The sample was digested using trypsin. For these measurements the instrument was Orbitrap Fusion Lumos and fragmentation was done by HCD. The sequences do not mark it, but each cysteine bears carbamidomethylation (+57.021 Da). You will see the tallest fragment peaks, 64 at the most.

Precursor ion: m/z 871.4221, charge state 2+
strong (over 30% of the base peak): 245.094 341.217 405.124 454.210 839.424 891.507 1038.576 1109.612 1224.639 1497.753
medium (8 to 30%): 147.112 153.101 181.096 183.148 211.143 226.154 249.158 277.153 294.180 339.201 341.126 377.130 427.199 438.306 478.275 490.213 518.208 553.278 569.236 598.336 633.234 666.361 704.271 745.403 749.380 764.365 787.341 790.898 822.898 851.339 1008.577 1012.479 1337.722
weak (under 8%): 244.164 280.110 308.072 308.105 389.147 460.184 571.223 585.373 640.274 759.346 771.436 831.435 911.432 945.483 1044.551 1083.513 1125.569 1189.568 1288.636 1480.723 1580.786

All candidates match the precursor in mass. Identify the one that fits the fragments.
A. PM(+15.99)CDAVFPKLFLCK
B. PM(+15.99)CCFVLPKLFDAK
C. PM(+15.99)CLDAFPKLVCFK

Select C (PM(+15.99)CLDAFPKLVCFK). Count of matched b and y ions: 7 for A, 7 for B and 21 for C.

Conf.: very strong
Peak labels: y(1) 147.112, b(2)-64 181.096, int. PK 226.154, b(2) 245.094, y(2)-17 277.153, int. CF-28 280.110, y(2) 294.180, int. M(+15.99)C 308.072, int. CF 308.105, b(3)-64 341.126, a(3) 377.130, int. CLD 389.147, b(3) 405.124, int. PKLV 438.306, y(3) 454.210, int. CLDA 460.184, a(4) 490.213, b(4) 518.208, y(4) 553.278, b(5)-64 569.236, int. PKLVC 598.336, b(5) 633.234, b(6)-64 640.274, y(5) 666.361, b(6) 704.271, int. PKLVCF 745.403, y(12)(2+) 749.380, b(7)-64 787.341, y(13)-64(2+) 790.898, y(13)(2+) 822.898, precursor-64(2+) 839.424, b(7) 851.339, y(7) 891.507, y(8) 1038.576, y(9) 1109.612, b(10)-64 1125.569, b(10) 1189.568, y(10) 1224.639, b(11) 1288.636, y(11) 1337.722, y(12)-17 1480.723, y(12) 1497.753, y(13)-64 1580.786